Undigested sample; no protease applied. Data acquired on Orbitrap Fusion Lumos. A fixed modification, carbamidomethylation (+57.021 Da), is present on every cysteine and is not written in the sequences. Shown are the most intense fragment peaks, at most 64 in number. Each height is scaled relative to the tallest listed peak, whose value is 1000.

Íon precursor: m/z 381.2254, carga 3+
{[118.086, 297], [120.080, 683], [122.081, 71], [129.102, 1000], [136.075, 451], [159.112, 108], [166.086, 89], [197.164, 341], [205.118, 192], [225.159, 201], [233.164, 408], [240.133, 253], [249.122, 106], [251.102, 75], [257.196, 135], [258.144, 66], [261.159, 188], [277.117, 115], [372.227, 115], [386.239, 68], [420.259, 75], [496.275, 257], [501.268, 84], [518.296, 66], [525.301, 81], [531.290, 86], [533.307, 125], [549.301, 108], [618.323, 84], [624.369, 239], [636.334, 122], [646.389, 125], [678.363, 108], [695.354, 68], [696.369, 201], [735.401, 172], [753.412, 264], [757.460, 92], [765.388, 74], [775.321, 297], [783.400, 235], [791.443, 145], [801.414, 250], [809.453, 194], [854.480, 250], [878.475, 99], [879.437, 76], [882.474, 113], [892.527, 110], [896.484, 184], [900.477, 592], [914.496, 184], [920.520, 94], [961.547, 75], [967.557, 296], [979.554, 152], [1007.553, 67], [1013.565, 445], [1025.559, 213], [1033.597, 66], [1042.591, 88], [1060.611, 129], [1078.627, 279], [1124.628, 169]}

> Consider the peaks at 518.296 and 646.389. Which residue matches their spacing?
The separation is 128.093, consistent with lysine (K) at residue mass 128.095.

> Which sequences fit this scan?
KLFEKKYSV (confident)

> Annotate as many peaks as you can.
118.086  y1+
120.080  immonium F
136.075  immonium Y
205.118  y2+
225.159  b2-NH3+
372.227  b3-NH3+
386.239  internal EKK
420.259  internal KKY
496.275  y4+
501.268  b4-NH3+
518.296  b4+
533.307  internal FEKK
549.301  internal EKKY
624.369  y5+
646.389  b5+
735.401  y6-H2O+
753.412  y6+
757.460  b6-NH3+
882.474  y7-H2O+
900.477  y7+
920.520  b7-NH3+
1007.553  b8-NH3+
1013.565  y8+